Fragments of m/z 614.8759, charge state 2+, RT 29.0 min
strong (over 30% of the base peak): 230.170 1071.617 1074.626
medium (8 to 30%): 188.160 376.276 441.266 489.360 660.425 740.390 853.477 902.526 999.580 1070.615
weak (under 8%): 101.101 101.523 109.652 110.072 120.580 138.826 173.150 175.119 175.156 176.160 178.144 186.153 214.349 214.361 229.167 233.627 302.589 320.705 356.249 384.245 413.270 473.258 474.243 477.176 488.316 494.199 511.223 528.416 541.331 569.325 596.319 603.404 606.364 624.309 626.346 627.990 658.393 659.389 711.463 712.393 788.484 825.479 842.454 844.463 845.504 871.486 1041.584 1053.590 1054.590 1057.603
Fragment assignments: 376.276 (y1 +K[TMT6plex]); 489.360 (y2 +I); 603.404 (y3 +N); 660.425 (y4 +G); 788.484 (y5 +Q); 845.504 (y6 +G); 902.526 (y7 +G); 384.245 (b2 +[TMT6plex]-PG); 441.266 (b3 +G); 569.325 (b4 +Q); 626.346 (b5 +G); 740.390 (b6 +N); 853.477 (b7 +I); 356.249 (a2); 413.270 (a3); 541.331 (a4); 712.393 (a6); 825.479 (a7); 606.364 (p-NH3++); 230.170 (whole tag)
Top hit: [TMT6plex]-PGGQGNIK[TMT6plex] - fairly confident
Modified residues: a TMT 6/10/11-plex tag on the N-terminus and a TMT 6/10/11-plex tag on K8
Chemical formula: C48[13C]8H95N13[15N]2O15
Bond coverage: 7 of 7
Order taken from the database: none

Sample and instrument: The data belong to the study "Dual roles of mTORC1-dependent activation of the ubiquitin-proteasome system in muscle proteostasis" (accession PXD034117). This sample is of Mus musculus origin. Experimental condition: material: skeletal muscle. Digestion protease: trypsin. The experiment used Q Exactive HF as its mass spectrometer.